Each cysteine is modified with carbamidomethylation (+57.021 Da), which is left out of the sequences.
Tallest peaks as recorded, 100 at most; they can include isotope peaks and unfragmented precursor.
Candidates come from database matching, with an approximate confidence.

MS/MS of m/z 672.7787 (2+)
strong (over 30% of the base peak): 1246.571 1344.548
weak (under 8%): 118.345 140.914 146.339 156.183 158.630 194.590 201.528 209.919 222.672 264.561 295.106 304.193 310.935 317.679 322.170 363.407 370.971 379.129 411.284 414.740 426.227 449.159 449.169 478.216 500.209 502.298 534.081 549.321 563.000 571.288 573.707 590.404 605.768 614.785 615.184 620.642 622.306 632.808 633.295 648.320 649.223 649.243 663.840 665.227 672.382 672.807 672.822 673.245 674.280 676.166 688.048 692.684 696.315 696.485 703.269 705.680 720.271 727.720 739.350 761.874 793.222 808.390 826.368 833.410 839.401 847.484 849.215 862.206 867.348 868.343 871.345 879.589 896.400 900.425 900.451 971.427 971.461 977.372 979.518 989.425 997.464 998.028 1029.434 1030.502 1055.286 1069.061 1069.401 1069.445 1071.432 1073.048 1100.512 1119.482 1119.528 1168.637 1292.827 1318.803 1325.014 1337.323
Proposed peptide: (pyro)-QRT(ph)AEAFSDEK (fairly high, 90%)
Modifications: cyclisation to pyroglutamate on the N-terminus and phosphorylation on T3
Formula: C53H82N15O24P
Calculated mass: 1343.5395 Da
Precursor error: +2.5 ppm
Share of listed intensity explained: 41%
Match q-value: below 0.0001
Organism: Homo sapiens
Precursor neutral mass: 1343.543 Da
Marked peaks: b3 449.159; y4 478.216; b6-H3PO4 622.306; b5 649.243; y6 696.315; b6 720.271; b7 867.348; y8 896.400; b9-H3PO4 971.427; b9 1069.401; p 1344.548

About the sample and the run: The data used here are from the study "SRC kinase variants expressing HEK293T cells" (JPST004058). The sample analysed here came from Homo sapiens. Sample details: strain: HEK293T; material: cell lysate; extract: TiO2 phosphopeptide enrichment. Proteolysis: trypsin.